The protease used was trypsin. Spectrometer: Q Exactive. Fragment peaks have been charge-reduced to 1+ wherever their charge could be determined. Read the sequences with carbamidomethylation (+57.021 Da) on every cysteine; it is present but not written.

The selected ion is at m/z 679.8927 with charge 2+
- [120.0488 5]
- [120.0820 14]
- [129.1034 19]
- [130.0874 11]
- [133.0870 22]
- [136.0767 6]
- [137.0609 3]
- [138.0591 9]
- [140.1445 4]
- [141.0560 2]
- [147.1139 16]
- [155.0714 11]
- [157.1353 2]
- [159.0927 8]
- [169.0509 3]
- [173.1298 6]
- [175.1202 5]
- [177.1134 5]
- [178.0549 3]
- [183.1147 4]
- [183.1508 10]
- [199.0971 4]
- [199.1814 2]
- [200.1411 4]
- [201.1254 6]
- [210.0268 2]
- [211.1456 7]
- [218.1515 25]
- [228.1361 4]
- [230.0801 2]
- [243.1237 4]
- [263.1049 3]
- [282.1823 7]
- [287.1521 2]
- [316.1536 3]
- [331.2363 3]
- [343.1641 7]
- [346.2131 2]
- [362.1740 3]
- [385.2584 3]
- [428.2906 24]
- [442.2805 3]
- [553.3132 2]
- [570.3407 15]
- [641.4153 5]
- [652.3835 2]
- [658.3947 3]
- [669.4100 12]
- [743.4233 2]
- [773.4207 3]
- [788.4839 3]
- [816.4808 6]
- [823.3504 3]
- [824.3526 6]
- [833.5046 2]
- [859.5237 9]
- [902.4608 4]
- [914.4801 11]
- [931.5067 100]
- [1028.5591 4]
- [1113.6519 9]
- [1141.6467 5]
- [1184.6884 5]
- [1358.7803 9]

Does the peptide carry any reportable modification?
No reportable modification.

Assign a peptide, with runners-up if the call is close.
RTALQVFDPLAK
Est. probability: 99%

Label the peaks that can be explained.
b8 (931.51); y2 (218.15); y4 (428.29); y1-H2O (129.10); y1 (147.11); b5 (570.34); immonium F (120.08); b6 (669.41); b8-NH3 (914.48); y1-NH3 (130.09); int PL-CO (183.15); a10 (1113.65); parent (1358.78); int PLA (282.18); int PL (211.15); b7 (816.48); y2-NH3 (201.13); b10 (1141.65); a6 (641.42); y2-H2O (200.14); b9 (1028.56); int QV (228.14); int FD (263.10); b4 (442.28); a7 (788.48); y3 (331.24); int VFD (362.17); b5-NH3 (553.31); b6-NH3 (652.38)

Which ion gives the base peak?
m/z 931.5067 corresponds to b8, i.e. the first 8 residues (RTALQVFD), charge 1+.